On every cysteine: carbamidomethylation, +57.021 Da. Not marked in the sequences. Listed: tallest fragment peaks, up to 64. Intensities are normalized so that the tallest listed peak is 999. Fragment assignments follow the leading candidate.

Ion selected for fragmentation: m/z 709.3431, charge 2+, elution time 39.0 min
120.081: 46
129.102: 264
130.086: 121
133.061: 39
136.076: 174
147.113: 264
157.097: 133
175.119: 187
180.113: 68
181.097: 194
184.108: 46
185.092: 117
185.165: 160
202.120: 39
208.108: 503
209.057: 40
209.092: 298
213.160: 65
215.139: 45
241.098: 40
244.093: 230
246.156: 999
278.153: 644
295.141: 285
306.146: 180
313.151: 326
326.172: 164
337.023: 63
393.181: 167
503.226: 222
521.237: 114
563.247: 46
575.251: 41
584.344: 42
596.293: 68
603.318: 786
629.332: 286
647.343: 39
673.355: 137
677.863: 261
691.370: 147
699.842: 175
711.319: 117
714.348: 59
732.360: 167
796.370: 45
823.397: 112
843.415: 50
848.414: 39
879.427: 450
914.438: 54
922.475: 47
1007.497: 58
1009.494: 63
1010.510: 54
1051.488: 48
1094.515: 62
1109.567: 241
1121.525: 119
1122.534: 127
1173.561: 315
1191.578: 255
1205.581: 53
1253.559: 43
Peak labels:
  147.11 y1
  278.15 y2
  393.18 y3
  603.32 y5
  732.36 y6
  879.43 y7
  1007.50 y8
  1094.52 y9
  1191.58 y10
  596.29 y10²⁺
  129.10 y1-H2O
  130.09 y1-NH3
  714.35 y6-H2O
  1173.56 y10-H2O
  208.11 b2-H2O
  209.09 b2-NH3
  306.15 b3-NH3
  521.24 b5-NH3
  796.37 b7-H2O
  1121.53 b10-H2O
  1253.56 b11-NH3
  699.84 precursor-H2O²⁺
  157.10 internal-PS-CO
  185.09 internal-PS
  295.14 internal-PSQ-H2O
  313.15 internal-PSQ
  326.17 internal-PLD
  120.08 imm F
  1122.53 b10-H2O M+1
Best match: QPPSQFEPLDMK isolated at M+1 - 90%
Modifications: none
Intensity explained: 59%
Bond coverage: 9 of 11
Species: Homo sapiens

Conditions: Sample origin: Homo sapiens. Digest: trypsin. Tandem mass spectra were obtained by HCD.